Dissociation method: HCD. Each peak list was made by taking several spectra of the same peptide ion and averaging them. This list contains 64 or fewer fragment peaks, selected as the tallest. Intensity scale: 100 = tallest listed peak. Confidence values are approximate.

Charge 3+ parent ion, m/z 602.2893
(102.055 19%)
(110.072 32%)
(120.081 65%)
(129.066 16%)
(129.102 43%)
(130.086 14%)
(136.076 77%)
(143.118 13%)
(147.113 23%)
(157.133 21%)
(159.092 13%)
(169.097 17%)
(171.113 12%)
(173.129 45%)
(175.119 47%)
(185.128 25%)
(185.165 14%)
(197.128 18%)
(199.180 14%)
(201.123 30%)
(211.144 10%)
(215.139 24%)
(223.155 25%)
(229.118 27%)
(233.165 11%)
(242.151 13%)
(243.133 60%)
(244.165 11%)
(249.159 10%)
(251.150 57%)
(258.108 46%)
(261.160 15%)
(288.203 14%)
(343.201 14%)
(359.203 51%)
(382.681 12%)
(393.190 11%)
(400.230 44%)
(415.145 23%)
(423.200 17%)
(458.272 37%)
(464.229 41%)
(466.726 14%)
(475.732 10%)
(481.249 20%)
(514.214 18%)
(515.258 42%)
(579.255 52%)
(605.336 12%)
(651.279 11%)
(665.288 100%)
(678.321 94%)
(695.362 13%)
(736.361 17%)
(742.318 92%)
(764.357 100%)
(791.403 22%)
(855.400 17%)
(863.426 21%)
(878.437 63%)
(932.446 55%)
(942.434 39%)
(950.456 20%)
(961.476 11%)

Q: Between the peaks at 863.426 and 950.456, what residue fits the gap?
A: Observed difference: 87.030. Matching residue: serine (S). Residue mass: 87.032.

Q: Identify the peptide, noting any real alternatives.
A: HLPDSDVVSIYDAAM[+15.9949]R
Confidence in the match: very high, 99%
Alternatives: n/a

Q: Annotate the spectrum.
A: 175.119 y1 +R, 393.190 y3 +AM[+15.9949], 464.229 y4 +A, 579.255 y5 +D, 742.318 y6 +Y, 855.400 y7 +I, 942.434 y8 +S, 251.150 b2 +HL, 665.288 b6, 764.357 b7 +V, 382.681 b7²⁺, 863.426 b8 +V, 950.456 b9 +S, 475.732 b9²⁺, 400.230 y4-CH4SO, 515.258 y5-CH4SO, 678.321 y6-CH4SO, 791.403 y7-CH4SO, 878.437 y8-CH4SO, 932.446 b9-H2O, 466.726 b9-H2O²⁺, 223.155 a2, 736.361 a7, 173.129 int(SI-CO), 201.123 int(SI), 211.144 int(LP), 258.108 int(DAA), 415.145 int(PDSD), 514.214 int(PDSDV), 110.072 immonium H, 136.076 immonium Y